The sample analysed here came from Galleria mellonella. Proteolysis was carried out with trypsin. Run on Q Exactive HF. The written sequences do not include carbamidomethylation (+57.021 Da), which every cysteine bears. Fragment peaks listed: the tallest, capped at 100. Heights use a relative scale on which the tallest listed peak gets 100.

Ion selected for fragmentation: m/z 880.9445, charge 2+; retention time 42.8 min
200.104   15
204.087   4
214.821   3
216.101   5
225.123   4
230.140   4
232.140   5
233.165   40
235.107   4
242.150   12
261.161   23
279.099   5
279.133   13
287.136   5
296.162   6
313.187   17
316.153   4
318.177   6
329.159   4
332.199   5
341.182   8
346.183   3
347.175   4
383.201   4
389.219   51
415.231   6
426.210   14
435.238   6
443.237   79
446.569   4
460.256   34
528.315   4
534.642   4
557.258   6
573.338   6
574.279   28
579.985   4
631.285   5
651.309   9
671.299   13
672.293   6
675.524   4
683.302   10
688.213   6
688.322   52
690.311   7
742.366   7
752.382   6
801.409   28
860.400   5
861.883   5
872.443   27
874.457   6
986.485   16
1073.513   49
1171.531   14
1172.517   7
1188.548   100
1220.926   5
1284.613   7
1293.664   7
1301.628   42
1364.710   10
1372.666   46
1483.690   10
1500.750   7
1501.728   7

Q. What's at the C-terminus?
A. R = arginine.

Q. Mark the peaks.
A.
* 232.140 = y2+ +GR
* 346.183 = y3+ +N
* 443.237 = y4+ +P
* 574.279 = y5+ +M
* 688.322 = y6+ +N
* 801.409 = y7+ +I
* 872.443 = y8+ +A
* 986.485 = y9+ +N
* 1073.513 = y10+ +S
* 1188.548 = y11+ +D
* 1301.628 = y12+ +I
* 1372.666 = y13+ +A
* 261.161 = b2+ +FL
* 389.219 = b3+ +Q
* 460.256 = b4+ +A
* 573.338 = b5+ +I
* 329.159 = y3-NH3+
* 426.210 = y4-NH3+
* 557.258 = y5-NH3+
* 671.299 = y6-NH3+
* 1171.531 = y11-NH3+
* 1284.613 = y12-NH3+
* 1483.690 = y14-NH3+
* 233.165 = a2+
* 200.104 = internal QA
* 242.150 = internal LQ
* 313.187 = internal LQA
* 316.153 = internal IDS

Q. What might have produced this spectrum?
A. FLQAIDSNAINMPNGR
Certainty: 0.99

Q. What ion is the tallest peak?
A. m/z 1188.548, ion y11+, the last 11 residues (DSNAINMPNGR), charge 1+.

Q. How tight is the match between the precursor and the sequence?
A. theoretical_mz=880.9411; error=+3.9 ppm.

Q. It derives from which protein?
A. tyrosinase (Q964D5), residues 317 to 332; the same sequence is also encoded elsewhere (other genes: 2).